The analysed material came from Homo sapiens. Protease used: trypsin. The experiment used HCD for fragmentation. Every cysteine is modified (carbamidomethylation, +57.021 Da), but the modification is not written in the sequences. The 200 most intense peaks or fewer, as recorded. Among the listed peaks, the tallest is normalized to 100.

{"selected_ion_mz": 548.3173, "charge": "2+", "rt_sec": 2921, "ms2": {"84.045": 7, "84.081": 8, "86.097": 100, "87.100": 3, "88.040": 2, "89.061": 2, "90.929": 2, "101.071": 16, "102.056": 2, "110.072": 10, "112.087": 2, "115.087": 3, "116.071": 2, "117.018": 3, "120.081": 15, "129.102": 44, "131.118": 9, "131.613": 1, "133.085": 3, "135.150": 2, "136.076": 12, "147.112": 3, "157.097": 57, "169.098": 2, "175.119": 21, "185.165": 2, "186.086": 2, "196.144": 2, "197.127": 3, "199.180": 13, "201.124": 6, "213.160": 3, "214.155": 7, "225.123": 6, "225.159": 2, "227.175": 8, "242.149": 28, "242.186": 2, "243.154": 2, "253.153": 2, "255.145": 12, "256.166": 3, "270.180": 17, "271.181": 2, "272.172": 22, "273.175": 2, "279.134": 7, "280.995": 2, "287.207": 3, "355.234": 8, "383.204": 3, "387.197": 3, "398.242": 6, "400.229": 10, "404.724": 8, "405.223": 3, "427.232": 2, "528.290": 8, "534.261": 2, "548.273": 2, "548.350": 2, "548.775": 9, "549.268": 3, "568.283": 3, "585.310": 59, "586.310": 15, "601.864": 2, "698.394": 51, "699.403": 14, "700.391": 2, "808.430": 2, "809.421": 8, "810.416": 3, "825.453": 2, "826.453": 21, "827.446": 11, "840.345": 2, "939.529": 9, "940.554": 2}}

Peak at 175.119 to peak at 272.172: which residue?
The spacing of 97.053 matches proline (P), whose residue mass is 97.053.

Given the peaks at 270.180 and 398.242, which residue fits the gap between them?
The spacing comes out at 128.062. That corresponds to glutamine (Q), residue mass 128.059.

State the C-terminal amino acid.
The residue is arginine (R).

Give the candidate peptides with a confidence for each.
1. [Carbamyl]-LLQLGQQPR	99%

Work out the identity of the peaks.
[(84.045, "Imm-Q-NH3"), (86.097, "Imm-L/I"), (87.100, "Imm-L/I isotope"), (101.071, "Imm-Q"), (112.087, "Imm-R-NH3"), (129.102, "a1"), (157.097, "b1"), (175.119, "y1"), (186.086, "GQ internal"), (214.155, "LQ-CO internal"), (242.149, "LQ internal"), (242.186, "a2"), (243.154, "LQ internal isotope"), (255.145, "y2-NH3"), (270.180, "b2"), (271.181, "b2 isotope"), (272.172, "y2"), (273.175, "y2 isotope"), (355.234, "LQL internal"), (383.204, "y3-NH3"), (398.242, "b3"), (400.229, "y3"), (427.232, "QLGQ internal"), (528.290, "y4"), (568.283, "y5-NH3"), (585.310, "y5"), (586.310, "y5 isotope"), (698.394, "y6"), (699.403, "y6 isotope"), (809.421, "y7-NH3"), (826.453, "y7"), (939.529, "y8")]

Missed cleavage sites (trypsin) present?
Zero missed sites.

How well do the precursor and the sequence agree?
The error is +0.4 ppm, given a calculated m/z of 548.3171.

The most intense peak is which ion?
The ion observed at m/z 86.097 is Imm-L/I. It represents the immonium ion of leucine or isoleucine.